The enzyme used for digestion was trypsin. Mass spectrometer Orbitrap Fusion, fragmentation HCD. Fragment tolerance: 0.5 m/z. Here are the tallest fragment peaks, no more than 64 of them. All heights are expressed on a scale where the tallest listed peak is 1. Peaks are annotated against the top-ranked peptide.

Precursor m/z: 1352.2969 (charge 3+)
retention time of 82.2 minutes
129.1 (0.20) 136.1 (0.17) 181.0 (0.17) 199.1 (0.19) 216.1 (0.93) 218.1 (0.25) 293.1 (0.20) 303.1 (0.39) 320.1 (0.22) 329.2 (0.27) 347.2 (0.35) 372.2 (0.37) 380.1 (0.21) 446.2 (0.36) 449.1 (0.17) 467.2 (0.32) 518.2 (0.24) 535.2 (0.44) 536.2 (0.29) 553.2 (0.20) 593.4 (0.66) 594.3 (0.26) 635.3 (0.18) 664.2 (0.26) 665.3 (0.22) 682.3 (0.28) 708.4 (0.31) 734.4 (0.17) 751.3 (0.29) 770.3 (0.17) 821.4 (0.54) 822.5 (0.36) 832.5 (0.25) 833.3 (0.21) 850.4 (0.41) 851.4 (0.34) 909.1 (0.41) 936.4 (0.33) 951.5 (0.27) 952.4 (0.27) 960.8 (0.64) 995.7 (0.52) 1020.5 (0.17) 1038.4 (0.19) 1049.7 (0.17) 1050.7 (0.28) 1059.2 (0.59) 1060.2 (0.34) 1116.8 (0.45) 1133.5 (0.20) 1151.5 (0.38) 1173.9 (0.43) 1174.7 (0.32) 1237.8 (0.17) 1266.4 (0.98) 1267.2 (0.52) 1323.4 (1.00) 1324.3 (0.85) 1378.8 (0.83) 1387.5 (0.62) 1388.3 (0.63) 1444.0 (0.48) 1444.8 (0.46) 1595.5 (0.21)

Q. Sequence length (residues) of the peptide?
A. 36 residues.

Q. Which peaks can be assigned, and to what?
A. y23^2 or y35^3 (1323.4) | y22^2 (1266.4) | b2 (216.1) | y5 (593.4) | y24^2 (1387.5) | y18^2 (1059.2) | y7 (821.4) | y25^2 (1444.0) | y19^2 (1116.8) | b5-H2O (535.2) | y20^2 (1173.9) | y15^2 (909.1) | b8-H2O (850.4) | b3 (303.1) | b11-H2O (1151.5) | b4-H2O (372.2) | y4 (446.2) | y7 isotope (822.5) | y3 (347.2) | y8 (936.4) | y6 (708.4) | b7-H2O (751.3) | b6 (682.3) | y3-H2O (329.2) | b9-NH3 (952.4) | b9-H2O (951.5) | y5 isotope (594.3) | b6-H2O (664.2) | y2 (218.1) | y1-H2O (129.1) | b5 (553.2) | b2-NH3 (199.1) | b10-H2O (1038.4) | immonium Y (136.1) | y21^2 (1237.8) | y9 (1049.7)

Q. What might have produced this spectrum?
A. SQSSYESVTSIIQNGQNDQGDRQPEEQLDLDFVEAK
Certainty: 99%
Competing matches: -

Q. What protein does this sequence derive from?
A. Signal-induced proliferation-associated 1-like protein 2 (Sipa1l2, Q80TE4), residues 104 to 139.